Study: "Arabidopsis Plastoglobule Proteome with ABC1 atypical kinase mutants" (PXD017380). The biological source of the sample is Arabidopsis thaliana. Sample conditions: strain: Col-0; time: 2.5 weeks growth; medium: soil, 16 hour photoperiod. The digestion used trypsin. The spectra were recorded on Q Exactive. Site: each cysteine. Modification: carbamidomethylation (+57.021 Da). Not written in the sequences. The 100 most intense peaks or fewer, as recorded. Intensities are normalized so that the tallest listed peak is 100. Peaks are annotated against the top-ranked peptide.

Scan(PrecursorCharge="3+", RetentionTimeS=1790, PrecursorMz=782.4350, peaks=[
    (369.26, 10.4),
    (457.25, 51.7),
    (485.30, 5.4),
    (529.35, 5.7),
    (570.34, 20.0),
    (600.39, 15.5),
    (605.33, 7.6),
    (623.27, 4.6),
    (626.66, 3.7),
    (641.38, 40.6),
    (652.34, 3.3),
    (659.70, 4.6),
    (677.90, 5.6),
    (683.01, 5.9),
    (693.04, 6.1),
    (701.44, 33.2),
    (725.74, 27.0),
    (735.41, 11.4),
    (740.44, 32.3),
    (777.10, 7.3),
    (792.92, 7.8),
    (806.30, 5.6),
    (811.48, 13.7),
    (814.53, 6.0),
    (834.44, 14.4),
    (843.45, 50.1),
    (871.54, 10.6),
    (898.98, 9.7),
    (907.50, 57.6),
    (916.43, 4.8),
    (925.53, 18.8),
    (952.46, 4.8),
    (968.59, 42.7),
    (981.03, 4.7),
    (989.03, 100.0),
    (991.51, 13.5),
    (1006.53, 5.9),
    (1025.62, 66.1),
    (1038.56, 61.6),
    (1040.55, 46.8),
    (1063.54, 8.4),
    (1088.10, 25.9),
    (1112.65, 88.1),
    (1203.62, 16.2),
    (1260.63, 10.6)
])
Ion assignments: 369.26 = b4+, 529.35 = y5+, 600.39 = y6+, 652.34 = b12-NH3++, 677.90 = y14++, 701.44 = y7+, 725.74 = y21+++, 735.41 = y15++, 792.92 = y16++, 814.53 = y8+, 834.44 = y17-H2O++, 843.45 = y17++, 871.54 = y9+, 898.98 = y18-NH3++, 907.50 = y18++, 968.59 = y10+, 989.03 = y19++, 991.51 = b9+, 1025.62 = y11+, 1038.56 = y20++, 1088.10 = y21++, 1112.65 = y12+
Best match: AVVVYKTDDNKSGPGLTAAVIAR
Match probability: 0.99
Runners-up: none in contention
Modifications: none
Chemical formula: C103H173N29O33
Theoretical neutral mass: 2344.2751 Da
Measured neutral mass: 2344.283 Da
Apparently also in the isolation window: GGSTGYDNAVALPAGGR (2+), giving 457.25 = y5+, 641.38 = y7+, 740.44 = y8+, 811.48 = y9+, 925.53 = y10+, 1040.55 = y11+, 1203.62 = y12+